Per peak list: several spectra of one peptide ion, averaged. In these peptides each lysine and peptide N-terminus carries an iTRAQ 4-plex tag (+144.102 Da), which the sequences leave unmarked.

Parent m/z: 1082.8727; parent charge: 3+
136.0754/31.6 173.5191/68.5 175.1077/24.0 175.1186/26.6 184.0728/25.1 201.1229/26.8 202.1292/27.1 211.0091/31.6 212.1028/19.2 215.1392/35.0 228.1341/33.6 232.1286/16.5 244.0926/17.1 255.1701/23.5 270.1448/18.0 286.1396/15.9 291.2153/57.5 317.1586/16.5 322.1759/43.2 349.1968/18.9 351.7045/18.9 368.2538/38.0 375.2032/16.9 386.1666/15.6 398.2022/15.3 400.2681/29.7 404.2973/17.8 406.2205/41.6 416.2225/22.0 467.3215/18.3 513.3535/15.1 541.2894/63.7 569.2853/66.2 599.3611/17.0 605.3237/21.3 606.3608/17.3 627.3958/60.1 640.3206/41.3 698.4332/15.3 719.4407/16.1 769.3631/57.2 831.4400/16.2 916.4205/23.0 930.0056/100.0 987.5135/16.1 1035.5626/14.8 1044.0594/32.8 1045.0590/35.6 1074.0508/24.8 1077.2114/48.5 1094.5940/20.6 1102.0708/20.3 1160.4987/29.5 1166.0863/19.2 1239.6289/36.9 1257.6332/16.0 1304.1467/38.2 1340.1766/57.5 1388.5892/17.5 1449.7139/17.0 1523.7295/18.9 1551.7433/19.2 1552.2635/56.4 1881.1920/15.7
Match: GFGYAEFEDLDSLLSALSLNEESLGNRR (0.90)
Mods: only the fixed ones; Formula: C139[13C]3H220N37[15N]O49; Calculated mass: 3245.5962 Da; Cleavages seen: 13 of 27; Residues whose order the peaks leave open: E8-D9, S12-E21, S23-R27
Annotation: 136.0754 -> imm Y, 175.1186 -> y1, 201.1229 -> internal SL, 202.1292 -> b1, 228.1341 -> internal LN, 244.0926 -> internal NE, 349.1968 -> b2, 351.7045 -> y6²⁺, 406.2205 -> b3, 416.2225 -> y7²⁺, 541.2894 -> a4, 569.2853 -> b4, 640.3206 -> b5, 769.3631 -> b6, 831.4400 -> y7, 916.4205 -> b7, 930.0056 -> y17²⁺, 987.5135 -> y18²⁺, 1035.5626 -> y19-NH3²⁺, 1044.0594 -> y19²⁺, 1077.2114 -> precursor-NH3³⁺, 1160.4987 -> b9, 1166.0863 -> y21²⁺, 1239.6289 -> y22²⁺, 1257.6332 -> y11-NH3, 1304.1467 -> y23²⁺, 1388.5892 -> b11, 1449.7139 -> y26²⁺

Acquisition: The origin of the sample is Plasmodium falciparum. Fragmented by HCD.